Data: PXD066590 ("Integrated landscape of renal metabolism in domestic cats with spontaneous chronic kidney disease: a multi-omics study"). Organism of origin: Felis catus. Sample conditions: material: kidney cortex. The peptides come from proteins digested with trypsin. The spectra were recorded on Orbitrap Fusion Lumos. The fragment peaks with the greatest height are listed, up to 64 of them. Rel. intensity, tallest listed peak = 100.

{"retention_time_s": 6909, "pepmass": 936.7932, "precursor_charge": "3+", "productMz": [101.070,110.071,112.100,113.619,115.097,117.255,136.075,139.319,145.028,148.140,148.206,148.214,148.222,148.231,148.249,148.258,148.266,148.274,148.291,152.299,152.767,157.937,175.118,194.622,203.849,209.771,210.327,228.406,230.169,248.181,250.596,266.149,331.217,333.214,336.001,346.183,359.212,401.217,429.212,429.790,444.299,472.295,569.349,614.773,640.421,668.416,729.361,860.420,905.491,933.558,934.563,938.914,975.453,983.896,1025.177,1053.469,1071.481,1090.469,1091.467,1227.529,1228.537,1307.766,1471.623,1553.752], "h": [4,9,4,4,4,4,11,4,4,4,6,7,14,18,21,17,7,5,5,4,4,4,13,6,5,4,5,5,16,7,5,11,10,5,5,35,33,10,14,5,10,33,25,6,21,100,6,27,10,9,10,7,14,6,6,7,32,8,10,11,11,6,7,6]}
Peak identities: y1 at 175.118 | y3 at 346.183 | y8 at 860.420 | y9 at 975.453 | y10 at 1090.469 | y11 at 1227.529 | b1 at 359.212 | b2 at 472.295 | b3 at 569.349 | b4 at 668.416 | b7 at 933.558 | a1 at 331.217 | a2 at 444.299 | a4 at 640.421 | internal PPA at 266.149 | internal PPAY at 429.212 | imm. Q at 101.070 | imm. H at 110.071 | imm. Y at 136.075 | whole tag at 230.169 | b7 isotope at 934.563 | y10 isotope at 1091.467 | y11 isotope at 1228.537
Likeliest peptide: [TMT6plex]-ELPVPPAYLQEDHDDGLQTDGNR (confidence 99%)
Modifications: a TMT 6/10/11-plex tag on the N-terminus
Monoisotopic mass: 2807.3565 Da
Precursor mass error: +0.5 ppm
Matched intensity: 60%
Cleavages seen: 11 of 22
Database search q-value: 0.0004
Species: Felis catus
Residues whose order the peaks leave open: P5-A7, Y8-D12, G16-D20, G21-N22